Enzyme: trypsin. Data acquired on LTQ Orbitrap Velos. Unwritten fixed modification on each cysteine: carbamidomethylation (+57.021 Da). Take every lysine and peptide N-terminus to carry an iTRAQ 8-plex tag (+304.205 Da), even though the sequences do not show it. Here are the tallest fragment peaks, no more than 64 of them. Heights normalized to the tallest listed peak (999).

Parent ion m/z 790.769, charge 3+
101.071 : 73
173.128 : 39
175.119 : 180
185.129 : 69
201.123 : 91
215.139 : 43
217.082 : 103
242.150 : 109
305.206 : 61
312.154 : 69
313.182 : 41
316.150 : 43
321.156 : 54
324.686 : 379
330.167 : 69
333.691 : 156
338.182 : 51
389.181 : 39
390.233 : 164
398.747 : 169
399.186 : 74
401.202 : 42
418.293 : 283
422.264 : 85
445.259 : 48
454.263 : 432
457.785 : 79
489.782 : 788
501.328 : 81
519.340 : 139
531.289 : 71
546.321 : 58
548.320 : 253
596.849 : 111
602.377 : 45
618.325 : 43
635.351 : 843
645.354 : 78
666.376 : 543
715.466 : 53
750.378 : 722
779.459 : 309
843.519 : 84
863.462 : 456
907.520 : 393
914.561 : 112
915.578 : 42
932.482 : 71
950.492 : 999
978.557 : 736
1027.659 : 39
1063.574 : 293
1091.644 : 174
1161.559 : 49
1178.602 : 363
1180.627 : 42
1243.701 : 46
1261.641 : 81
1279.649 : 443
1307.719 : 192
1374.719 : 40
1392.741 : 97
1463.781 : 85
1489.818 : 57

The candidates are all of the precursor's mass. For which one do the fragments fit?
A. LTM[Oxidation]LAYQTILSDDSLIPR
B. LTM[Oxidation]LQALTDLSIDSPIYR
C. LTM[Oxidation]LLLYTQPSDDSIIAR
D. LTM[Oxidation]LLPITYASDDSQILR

LTM[Oxidation]LQALTDLSIDSPIYR (B).

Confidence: 99%
Ion assignments: 101.071 is imm. Q, 173.128 is int. LS-CO, 175.119 is y1, 185.129 is int. AL, 201.123 is int. LS, 215.139 is int. LT, 217.082 is int. TD, 242.150 is int. LQ, 312.154 is int. LTD-H2O, 316.150 is int. DLS, 321.156 is y2-NH3, 330.167 is int. LTD, 338.182 is y2, 401.202 is int. ALTD, 418.293 is b1, 501.328 is b2-H2O, 519.340 is b2, 531.289 is y4-NH3, 548.320 is y4, 602.377 is b3-CH4SO, 618.325 is y5-NH3, 635.351 is y5, 666.376 is b3, 715.466 is b4-CH4SO, 750.378 is y6, 779.459 is b4, 843.519 is b5-CH4SO, 863.462 is y7, 907.520 is b5, 914.561 is b6-CH4SO, 932.482 is y8-H2O, 950.492 is y8, 978.557 is b6, 1063.574 is y9, 1091.644 is b7, 1178.602 is y10, 1261.641 is y11-H2O, 1279.649 is y11, 1307.719 is b9, 1374.719 is y12-H2O, 1392.741 is y12, 1463.781 is y13, 1489.818 is b11-H2O